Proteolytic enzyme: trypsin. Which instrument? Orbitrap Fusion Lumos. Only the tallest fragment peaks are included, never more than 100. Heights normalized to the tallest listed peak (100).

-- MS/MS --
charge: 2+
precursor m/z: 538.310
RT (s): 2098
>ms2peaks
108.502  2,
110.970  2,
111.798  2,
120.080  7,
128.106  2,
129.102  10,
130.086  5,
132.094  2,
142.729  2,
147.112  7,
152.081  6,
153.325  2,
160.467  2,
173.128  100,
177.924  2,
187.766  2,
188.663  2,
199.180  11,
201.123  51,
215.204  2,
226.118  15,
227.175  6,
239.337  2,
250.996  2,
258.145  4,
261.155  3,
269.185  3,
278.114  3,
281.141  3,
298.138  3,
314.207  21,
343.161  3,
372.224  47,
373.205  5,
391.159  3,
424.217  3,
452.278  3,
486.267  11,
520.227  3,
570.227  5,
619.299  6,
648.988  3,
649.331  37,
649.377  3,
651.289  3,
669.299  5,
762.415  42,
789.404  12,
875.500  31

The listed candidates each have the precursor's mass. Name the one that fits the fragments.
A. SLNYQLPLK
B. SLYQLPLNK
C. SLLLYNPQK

Pick C, SLLLYNPQK. Matched b and y ion counts: 3 for A, 4 for B and 8 for C.

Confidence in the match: 99%
Labelled peaks:
mz,ion
147.11,y1
372.22,y3
486.27,y4
649.33,y5
762.42,y6
875.50,y7
201.12,b2
314.21,b3
129.10,y1-H2O
130.09,y1-NH3
258.15,y2-NH3
173.13,a2
199.18,int. LL-CO
226.12,int. PQ
227.18,int. LL
278.11,int. YN
Likely interfering peptide: DGIGIVNC(+57.02)AR (2+), giving b4 343.16, y4 520.23, y5 619.30, y7 789.40